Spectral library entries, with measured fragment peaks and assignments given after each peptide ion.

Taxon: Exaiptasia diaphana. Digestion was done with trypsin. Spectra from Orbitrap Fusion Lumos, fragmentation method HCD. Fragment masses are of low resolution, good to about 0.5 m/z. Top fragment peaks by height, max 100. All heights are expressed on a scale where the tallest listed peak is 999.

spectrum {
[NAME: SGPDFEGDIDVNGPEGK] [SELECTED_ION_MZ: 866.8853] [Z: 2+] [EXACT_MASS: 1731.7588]
Product m/z  Abundance  label
120.09  197  imm(F)
126.08  305
129.11  483  y1-H2O
130.09  202
136.12  268
141.11  179
143.14  148
147.11  238  y1
175.11  196
185.12  255
186.20  219
187.15  134
201.13  174
204.10  249  y2
213.12  668
226.20  133
227.15  131
228.17  126
230.11  169
242.15  213  b3
244.17  194
249.16  205
251.16  126
252.19  284
258.19  129
270.19  346
276.11  132
277.13  268
284.13  141
311.22  228
316.14  127
332.21  151
339.20  331  b4-H2O
343.14  130
357.18  286  b4
359.25  136
360.19  230
361.27  138
398.39  148
417.27  153
429.25  134
430.25  376  y4
433.27  132
458.31  146
459.24  166
468.32  148
472.16  185
476.32  207  a5
486.35  245
487.34  595  y5
488.34  190  y5 13C
489.25  174
504.23  143  b5
512.26  143
546.28  141
552.30  128
584.41  257
597.24  126
601.38  674  y6
602.44  178  y6 13C
615.34  177  b6-H2O
643.04  161
661.35  138
700.41  399  y7
701.49  189  y7 13C
737.48  136
740.50  126
769.66  134
787.51  241
795.03  236  y15(2+)
815.45  427  y8
816.53  169  y8 13C
817.44  129
823.56  125  y16(2+)
827.61  150
846.56  144
848.49  159
849.45  199
850.54  142
874.56  138
918.73  175
919.93  235
928.52  278  y9
961.44  152
962.52  148
997.68  127
1011.51  693
1043.60  268  y10
1083.55  147  y11-NH3
1086.59  148
1100.58  999  y11
1101.59  350  y11 13C
1103.79  126
1113.04  867
1144.75  224
1177.57  141
1212.66  140
1229.63  450  y12
1230.64  276  y12 13C
1376.77  157  y13
}
ID confidence: confident

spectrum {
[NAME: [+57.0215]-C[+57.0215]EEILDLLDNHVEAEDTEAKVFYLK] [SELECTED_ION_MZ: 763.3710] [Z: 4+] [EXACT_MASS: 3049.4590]
Product m/z  Abundance  label
120.12  999  imm(F)
129.16  725
130.11  549
136.14  770  imm(Y)
147.08  602  y1
157.15  322
175.20  418
185.23  347
199.16  364
201.12  498
215.15  584
228.12  419
229.17  483
243.18  427
244.22  468
254.16  400
256.10  353
319.16  488  a2
347.13  426  b2
453.40  342
476.22  614  b3
527.35  383
550.12  460
552.21  387
585.26  314
589.37  355  b4
601.36  416
607.45  361
616.50  316
631.35  338
632.39  402
634.32  372
635.39  392
646.47  379
651.35  362
656.24  316
660.58  319
665.25  320
668.22  349
669.46  527  y5
670.50  364
680.40  342
684.38  326
688.35  445
690.57  396
702.25  388
708.42  459
712.20  323
714.41  343
716.41  328
717.39  348
718.33  330
719.46  463
720.50  337
726.62  484
727.50  486
728.47  495
730.80  319
731.92  339
733.11  431
735.51  463
736.35  326
745.42  829
746.42  632
747.42  320
754.64  563
755.53  337
757.78  317
783.71  494
787.48  317
793.36  382
808.53  421
809.62  377
812.48  317
817.52  342  b6
821.60  737  y14(2+) or y21(3+)
822.45  483
839.30  403
844.49  315
853.51  322
854.54  379
859.56  386
865.67  338
868.48  350  y7
869.52  313
902.31  478
903.36  422
907.52  329
908.53  411
926.58  322
929.87  319
934.35  414
944.73  426
945.51  620
946.57  355
991.51  328
1004.70  491  y17(2+)
1097.39  315
1159.56  469
1175.77  793
}
ID confidence: probable